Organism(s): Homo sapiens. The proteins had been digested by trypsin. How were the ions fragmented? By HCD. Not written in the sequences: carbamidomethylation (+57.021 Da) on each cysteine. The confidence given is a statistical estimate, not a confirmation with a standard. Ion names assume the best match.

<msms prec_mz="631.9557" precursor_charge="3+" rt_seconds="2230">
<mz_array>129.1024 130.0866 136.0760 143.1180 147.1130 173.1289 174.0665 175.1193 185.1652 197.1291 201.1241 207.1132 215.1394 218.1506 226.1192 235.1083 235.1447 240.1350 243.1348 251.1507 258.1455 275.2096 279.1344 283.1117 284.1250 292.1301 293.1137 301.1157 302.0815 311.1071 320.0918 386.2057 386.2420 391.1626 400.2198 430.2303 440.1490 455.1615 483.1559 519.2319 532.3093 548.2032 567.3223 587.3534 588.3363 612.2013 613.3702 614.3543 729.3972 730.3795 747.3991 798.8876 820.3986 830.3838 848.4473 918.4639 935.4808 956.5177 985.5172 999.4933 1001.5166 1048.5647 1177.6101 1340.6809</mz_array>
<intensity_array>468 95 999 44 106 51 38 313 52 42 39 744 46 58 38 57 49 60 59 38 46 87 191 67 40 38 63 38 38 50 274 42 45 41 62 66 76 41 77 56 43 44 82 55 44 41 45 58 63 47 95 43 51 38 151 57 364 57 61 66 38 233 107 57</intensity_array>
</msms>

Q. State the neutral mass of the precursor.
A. 1892.845 Da, calculated as (m/z − 1.00728) × 3.

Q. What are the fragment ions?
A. 147.1130 y_1+, 275.2096 y_2+, 532.3093 y_4+, 747.3991 y_6+, 848.4473 y_7+, 935.4808 y_8+, 1048.5647 y_9+, 1177.6101 y_10+, 1340.6809 y_11+, 830.3838 y_14++, 235.1083 b_2+, 292.1301 b_3+, 129.1024 y_1-H2O+, 130.0866 y_1-NH3+, 386.2420 y_3-H2O+, 258.1455 y_4-NH3++, 729.3972 y_6-H2O+, 730.3795 y_6-NH3+, 918.4639 y_8-NH3+, 207.1132 a_2+, 173.1289 int. LS-CO, 201.1241 int. LS, 215.1394 int. EL-CO, 243.1348 int. EL, 283.1117 int. M(+15.99)Y-CO, 293.1137 int. YE, 311.1071 int. M(+15.99)Y, 320.0918 int. GDM(+15.99), 386.2057 int. QEK, 440.1490 int. M(+15.99)YE, 483.1559 int. YGDM(+15.99), 136.0760 immonium Y

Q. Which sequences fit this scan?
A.
- AYGDM(+15.99)YELSTNTQEKK (prob. 0.99)